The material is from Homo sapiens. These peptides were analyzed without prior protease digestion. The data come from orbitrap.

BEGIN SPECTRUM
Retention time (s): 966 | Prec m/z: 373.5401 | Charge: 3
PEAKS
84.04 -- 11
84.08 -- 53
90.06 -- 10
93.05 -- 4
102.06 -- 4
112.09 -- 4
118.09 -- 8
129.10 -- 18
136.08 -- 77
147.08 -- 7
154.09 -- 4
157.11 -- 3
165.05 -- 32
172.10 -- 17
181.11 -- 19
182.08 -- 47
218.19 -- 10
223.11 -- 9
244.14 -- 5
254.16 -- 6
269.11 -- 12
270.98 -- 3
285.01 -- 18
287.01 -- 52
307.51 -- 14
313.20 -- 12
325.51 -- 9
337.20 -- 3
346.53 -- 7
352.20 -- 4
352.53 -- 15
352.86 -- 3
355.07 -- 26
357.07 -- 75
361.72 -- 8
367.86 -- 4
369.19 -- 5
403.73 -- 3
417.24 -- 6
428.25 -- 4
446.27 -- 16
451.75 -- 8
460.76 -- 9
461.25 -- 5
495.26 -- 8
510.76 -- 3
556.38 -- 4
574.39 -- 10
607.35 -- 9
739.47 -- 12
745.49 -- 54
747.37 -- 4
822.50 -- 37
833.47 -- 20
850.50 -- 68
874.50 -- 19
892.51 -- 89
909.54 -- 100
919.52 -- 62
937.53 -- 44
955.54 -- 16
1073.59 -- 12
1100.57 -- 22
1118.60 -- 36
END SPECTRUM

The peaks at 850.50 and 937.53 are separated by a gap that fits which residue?
The residue matching the gap of 87.03 is serine (S), residue mass 87.03.

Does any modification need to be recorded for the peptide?
No, nothing to report.

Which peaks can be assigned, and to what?
y_1 (182.08) | y_2 (269.11) | b_2 (244.14) | b_5++ (313.20) | b_6++ (361.72) | b_7 (850.50) | b_8 (937.53) | b_7-NH3 (833.47) | b_7-NH3++ (417.24) | b_8-H2O (919.52) | a_7 (822.50) | a_8 (909.54) | precursor-NH3+++ (367.86) | precursor (1118.60) | immonium Q-NH3 (84.04) | immonium K-NH3 (84.08) | immonium R-NH3 (112.09) | immonium Y (136.08)

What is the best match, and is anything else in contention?
RSKPRPQSY
Reliability: 99%

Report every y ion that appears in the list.
y1 and y2.

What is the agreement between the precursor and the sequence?
Theoretical m/z = 373.5404, thus error = -0.7 ppm.

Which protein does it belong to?
Rho guanine nucleotide exchange factor 26 (ARHGEF26, Q96DR7), residues 32 to 40.

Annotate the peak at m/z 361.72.
m/z 361.72 is assigned as b_6++, that is, the first 6 residues (RSKPRP), charge 2+.